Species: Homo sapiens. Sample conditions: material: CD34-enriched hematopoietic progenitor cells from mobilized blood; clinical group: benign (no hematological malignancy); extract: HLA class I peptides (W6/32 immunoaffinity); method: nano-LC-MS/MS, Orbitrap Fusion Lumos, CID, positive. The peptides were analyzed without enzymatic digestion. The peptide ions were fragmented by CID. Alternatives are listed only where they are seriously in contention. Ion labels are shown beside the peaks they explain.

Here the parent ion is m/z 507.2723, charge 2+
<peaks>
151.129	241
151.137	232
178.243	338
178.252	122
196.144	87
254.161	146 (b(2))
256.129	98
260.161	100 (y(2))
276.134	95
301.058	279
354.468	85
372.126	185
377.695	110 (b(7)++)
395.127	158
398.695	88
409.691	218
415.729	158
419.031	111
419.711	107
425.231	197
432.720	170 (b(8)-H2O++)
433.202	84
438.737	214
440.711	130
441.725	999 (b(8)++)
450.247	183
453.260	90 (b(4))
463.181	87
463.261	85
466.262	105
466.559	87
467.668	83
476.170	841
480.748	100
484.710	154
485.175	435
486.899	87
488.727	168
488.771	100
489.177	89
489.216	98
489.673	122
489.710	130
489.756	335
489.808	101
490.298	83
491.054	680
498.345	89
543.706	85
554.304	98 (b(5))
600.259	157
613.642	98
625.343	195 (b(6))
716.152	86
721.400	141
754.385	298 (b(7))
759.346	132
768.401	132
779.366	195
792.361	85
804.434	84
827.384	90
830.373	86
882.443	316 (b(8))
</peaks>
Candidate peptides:
1) RPQATAEQI (99%)
Calculated monoisotopic mass: 1012.5302 Da
Error: -0.1 ppm
Bond coverage: 6 of 8
From protein: Ubiquitin-associated protein 2-like (UBAP2L, Q14157)
Residues: 28-36
Organism: Homo sapiens
Observed mass: 1012.530 Da